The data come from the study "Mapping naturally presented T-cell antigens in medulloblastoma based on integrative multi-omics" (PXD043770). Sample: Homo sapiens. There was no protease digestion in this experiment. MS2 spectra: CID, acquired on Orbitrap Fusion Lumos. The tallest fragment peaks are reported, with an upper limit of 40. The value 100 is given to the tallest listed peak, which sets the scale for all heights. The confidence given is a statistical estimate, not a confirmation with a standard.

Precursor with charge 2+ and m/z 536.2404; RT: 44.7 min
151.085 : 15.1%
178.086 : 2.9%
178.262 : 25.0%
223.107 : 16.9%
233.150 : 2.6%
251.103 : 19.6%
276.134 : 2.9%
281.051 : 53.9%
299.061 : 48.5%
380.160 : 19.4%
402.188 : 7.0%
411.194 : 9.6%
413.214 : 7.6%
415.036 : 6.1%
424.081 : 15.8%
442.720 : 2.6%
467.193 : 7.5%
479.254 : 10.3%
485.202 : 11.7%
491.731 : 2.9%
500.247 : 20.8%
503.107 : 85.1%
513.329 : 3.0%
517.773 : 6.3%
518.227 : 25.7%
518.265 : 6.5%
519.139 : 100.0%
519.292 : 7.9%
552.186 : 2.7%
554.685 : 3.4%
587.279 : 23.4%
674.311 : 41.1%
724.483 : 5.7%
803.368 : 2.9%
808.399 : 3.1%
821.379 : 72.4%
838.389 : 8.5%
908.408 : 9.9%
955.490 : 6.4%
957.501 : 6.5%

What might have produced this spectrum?
YSFSSSSIGH [0.99]

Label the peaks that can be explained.
223.107: a2+
251.103: b2+
380.160: b3-H2O+
402.188: y8-H2O++
411.194: y8++
413.214: y4+
467.193: b4-H2O+
485.202: b4+
500.247: y5+
587.279: y6+
674.311: y7+
803.368: y8-H2O+
821.379: y8+
908.408: y9+